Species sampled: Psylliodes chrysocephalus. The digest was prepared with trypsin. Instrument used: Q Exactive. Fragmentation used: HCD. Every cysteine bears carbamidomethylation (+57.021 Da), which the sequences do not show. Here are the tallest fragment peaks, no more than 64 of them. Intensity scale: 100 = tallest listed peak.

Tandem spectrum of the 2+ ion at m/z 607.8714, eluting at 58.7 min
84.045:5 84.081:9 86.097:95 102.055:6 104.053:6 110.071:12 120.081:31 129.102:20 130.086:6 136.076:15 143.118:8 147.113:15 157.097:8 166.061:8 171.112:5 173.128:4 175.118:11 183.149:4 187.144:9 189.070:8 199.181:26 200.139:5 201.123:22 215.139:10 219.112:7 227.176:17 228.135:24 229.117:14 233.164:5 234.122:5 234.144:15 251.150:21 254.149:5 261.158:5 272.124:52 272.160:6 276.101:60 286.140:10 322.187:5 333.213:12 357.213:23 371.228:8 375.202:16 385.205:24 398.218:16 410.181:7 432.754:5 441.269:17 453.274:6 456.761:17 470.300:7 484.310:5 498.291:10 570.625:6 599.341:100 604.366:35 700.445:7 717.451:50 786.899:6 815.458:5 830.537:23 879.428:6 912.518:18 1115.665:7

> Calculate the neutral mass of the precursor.
1213.728 Da, i.e. (m/z − 1.00728) × 2.

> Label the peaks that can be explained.
ion	m/z
y1	147.11
y2	234.14
y3	333.21
y6	604.37
y7	717.45
y8	830.54
y11	1115.67
b2	157.10
b3	272.12
b4	385.21
b5	498.29
y1-NH3	130.09
a2	129.10
a4	357.21
a5	470.30
int. LGT-H2O	254.15
int. LGT	272.16
int. GDL	286.14
int. GTIV	371.23
imm(K-NH3)	84.08
imm(L/I)	86.10

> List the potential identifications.
VGDLILGTIVSK
Estimated probability: 0.99

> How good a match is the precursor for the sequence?
The mass error is 0.0 ppm, as the calculated m/z is 607.8714.

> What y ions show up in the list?
y1, y2, y3, y6, y7, y8 and y11.

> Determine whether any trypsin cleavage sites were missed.
None present.